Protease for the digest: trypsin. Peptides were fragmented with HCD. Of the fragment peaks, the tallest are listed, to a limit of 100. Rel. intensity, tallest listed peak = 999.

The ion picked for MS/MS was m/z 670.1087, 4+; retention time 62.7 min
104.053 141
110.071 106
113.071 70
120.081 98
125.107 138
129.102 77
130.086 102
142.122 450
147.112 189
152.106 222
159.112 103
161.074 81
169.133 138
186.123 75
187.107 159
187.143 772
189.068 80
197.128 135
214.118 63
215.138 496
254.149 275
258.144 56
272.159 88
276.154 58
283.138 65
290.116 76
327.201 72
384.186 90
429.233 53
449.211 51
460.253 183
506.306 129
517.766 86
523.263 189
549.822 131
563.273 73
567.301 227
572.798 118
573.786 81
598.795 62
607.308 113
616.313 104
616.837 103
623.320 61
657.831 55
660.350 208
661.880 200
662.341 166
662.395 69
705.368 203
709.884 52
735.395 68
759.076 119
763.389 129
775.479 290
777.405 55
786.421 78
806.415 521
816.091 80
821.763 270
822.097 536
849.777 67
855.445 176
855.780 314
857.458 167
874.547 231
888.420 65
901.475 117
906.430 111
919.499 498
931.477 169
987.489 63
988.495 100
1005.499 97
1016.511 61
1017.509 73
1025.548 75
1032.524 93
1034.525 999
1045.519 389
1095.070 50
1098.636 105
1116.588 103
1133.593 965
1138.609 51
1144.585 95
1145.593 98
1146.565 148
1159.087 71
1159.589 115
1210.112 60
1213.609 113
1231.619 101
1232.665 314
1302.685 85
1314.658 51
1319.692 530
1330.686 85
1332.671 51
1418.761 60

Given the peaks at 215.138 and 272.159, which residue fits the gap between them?
The gap comes to 57.021. The residue that fits is glycine (G), residue mass 57.021.

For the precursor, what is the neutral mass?
In daltons, 2676.406, from (m/z − 1.00728) × 4.

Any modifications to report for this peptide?
Yes, it bears carbamidomethylation on C20.

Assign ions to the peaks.
104.05 [immonium M], 120.08 [immonium F], 129.10 [y1-H2O], 130.09 [y1-NH3], 147.11 [y1], 159.11 [VS-CO internal], 161.07 [GM-CO internal], 186.12 [NV-CO internal], 187.11 [VS internal], 187.14 [a2], 189.07 [GM internal], 197.13 [b2-H2O], 214.12 [NV internal], 215.14 [b2], 254.15 [b3-H2O], 258.14 [y2-H2O], 272.16 [b3], 276.15 [y2], 290.12 [TGM internal], 384.19 [PTAN internal], 429.23 [VDLT internal], 460.25 [y7²⁺], 517.77 [y8²⁺], 567.30 [y9²⁺], 616.84 [y10²⁺], 660.35 [y11²⁺], 705.37 [y5], 709.88 [y12²⁺], 735.40 [y19³⁺], 759.08 [y20³⁺], 777.41 [b7], 806.42 [y6], 821.76 [y22³⁺], 822.10 [y22³⁺ M+1], 855.45 [y23³⁺], 855.78 [y23³⁺ M+1], 901.48 [y16²⁺], 919.50 [y7], 1016.51 [y8-H2O], 1017.51 [y8-H2O M+1], 1034.53 [y8], 1133.59 [y9], 1232.67 [y10], 1319.69 [y11], 1418.76 [y12]

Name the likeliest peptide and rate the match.
#1 LTGMAFRVPTANVSVVDLTC(cam)RLEK [99%]

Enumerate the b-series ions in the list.
b2, b3 and b7.

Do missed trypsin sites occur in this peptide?
2 skipped, after R7 and R21.

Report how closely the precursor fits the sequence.
With a calculated m/z of 670.1096, the error comes to -1.3 ppm.